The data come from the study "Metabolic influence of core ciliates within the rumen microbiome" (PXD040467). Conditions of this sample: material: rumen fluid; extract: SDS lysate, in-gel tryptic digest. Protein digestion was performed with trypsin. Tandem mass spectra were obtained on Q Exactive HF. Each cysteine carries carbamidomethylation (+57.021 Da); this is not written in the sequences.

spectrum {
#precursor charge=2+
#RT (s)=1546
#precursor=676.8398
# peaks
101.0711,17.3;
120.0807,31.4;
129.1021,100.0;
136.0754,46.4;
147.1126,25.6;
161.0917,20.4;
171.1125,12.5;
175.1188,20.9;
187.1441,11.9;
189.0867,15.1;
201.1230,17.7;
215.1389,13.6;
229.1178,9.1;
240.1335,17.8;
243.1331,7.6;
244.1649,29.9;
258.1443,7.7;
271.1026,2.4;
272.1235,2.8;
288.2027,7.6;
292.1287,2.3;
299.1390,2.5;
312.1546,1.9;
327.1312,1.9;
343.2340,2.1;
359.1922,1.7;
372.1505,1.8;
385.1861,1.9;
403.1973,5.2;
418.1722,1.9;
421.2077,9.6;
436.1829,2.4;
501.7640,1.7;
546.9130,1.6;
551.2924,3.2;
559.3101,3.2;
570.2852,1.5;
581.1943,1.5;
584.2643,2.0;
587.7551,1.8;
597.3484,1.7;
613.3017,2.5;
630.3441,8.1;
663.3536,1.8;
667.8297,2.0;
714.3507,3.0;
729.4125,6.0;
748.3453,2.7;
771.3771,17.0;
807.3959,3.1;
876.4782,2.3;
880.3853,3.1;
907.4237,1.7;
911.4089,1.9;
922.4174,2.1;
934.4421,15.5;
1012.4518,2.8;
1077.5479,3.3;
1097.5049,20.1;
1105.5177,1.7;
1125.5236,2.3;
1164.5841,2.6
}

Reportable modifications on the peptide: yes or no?
Modifications to report: none.

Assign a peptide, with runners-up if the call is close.
TSSGGSFVATDVPK
Conf.: 99%

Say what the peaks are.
[(147.11, "y1"), (244.16, "y2"), (343.23, "y3"), (559.31, "y5"), (630.34, "y6"), (729.41, "y7"), (876.48, "y8"), (1077.55, "y11"), (1164.58, "y12"), (189.09, "b2"), (129.10, "y1-H2O"), (501.76, "y10-H2O²⁺"), (372.15, "b5-H2O"), (161.09, "a2"), (667.83, "p-H2O²⁺"), (292.13, "int GSF"), (312.15, "int DVP"), (120.08, "Imm-F")]

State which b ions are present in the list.
b2.

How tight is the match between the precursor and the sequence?
Calculated m/z 676.8383 implies an error of +2.3 ppm.

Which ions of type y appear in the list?
y1, y2, y3, y5, y6, y7, y8, y11 and y12.